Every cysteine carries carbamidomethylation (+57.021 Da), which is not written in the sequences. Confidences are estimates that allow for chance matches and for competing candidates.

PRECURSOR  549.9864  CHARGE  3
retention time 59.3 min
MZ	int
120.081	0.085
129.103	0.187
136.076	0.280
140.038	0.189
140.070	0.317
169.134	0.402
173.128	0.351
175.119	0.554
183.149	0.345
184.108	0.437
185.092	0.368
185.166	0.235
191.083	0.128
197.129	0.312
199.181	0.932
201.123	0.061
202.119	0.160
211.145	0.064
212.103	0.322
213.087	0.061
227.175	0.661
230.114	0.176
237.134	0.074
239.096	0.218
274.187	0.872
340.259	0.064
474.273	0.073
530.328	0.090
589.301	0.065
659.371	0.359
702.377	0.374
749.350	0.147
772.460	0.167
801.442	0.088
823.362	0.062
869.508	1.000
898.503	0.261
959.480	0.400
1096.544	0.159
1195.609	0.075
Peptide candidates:
1. ILLIVHGTESPVDVR | 0.99
Molecular formula: C74H126N20O22; Precursor error: +1.1 ppm; Matched intensity: 34%; Backbone bonds with an ion: 7 of 14; Order taken from the database: G7-D13
Marked peaks: y1 at 175.119, a2 at 199.181, b2 at 227.175, y2 at 274.187, b3 at 340.259, y11-H2O++ at 589.301, y9 at 959.480, y10 at 1096.544, y11 at 1195.609
Apparently also in the isolation window: QTPIEEIIR/2 at m/z 549.81, with b2 at 230.114, y4 at 530.328, y5 at 659.371, y6 at 772.460, y7 at 869.508

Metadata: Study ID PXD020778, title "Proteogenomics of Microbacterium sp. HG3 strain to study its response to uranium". The biological source of the sample is Microbacterium sp. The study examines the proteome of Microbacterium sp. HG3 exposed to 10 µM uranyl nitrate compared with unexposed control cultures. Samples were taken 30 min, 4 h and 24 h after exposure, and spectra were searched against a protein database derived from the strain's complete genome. Recorded for this sample: strain: HG3. Proteolytic enzyme: trypsin. Measured on Q Exactive HF.